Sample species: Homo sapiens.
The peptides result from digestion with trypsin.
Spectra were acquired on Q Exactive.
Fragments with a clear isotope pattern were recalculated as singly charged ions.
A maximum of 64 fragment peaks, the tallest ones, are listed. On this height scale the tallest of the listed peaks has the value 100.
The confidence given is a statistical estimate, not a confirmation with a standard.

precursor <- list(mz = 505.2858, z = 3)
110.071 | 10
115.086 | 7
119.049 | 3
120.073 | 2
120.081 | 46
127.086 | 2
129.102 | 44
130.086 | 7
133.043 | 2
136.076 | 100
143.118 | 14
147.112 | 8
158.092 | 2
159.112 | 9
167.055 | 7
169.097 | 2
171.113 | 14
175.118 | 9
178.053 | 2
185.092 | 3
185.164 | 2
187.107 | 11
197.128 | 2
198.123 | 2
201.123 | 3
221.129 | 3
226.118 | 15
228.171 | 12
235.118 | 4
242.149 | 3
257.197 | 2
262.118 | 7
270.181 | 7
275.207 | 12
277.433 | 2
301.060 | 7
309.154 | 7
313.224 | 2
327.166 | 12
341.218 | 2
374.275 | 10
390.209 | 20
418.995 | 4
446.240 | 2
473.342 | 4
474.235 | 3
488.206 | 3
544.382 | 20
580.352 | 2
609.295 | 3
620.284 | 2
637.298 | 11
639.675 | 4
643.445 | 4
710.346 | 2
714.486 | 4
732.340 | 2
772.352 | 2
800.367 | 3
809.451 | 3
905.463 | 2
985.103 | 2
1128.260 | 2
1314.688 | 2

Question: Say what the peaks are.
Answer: 147.112 = y_1 +K | 275.207 = y_2 +K | 374.275 = y_3 +V | 473.342 = y_4 +V | 544.382 = y_5 +A | 643.445 = y_6 +V | 714.486 = y_7 +A | 226.118 = b_2 +PQ | 327.166 = b_3 +T | 474.235 = b_4 +F | 637.298 = b_5 +Y | 800.367 = b_6 +Y | 129.102 = y_1-H2O | 130.086 = y_1-NH3 | 257.197 = y_2-H2O | 309.154 = b_3-H2O | 198.123 = a_2 | 446.240 = a_4 | 143.118 = AV-CO internal | 171.113 = AV internal | 228.171 = VK internal | 242.149 = AVA internal | 270.181 = VAV internal | 341.218 = AVAV internal | 120.081 = F immonium | 136.076 = Y immonium

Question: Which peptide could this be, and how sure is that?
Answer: PQTFYYAVAVVKK
Chance of being right: 99%

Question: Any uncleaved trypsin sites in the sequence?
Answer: The sequence shows 1: after K12.

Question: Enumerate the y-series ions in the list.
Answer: y1, y2, y3, y4, y5, y6 and y7.

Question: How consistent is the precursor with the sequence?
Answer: The calculated value is m/z 505.2853, and the resulting error is +1.0 ppm.

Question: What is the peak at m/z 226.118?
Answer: m/z 226.118 corresponds to b_2, i.e. the first 2 residues (PQ), charge 1+.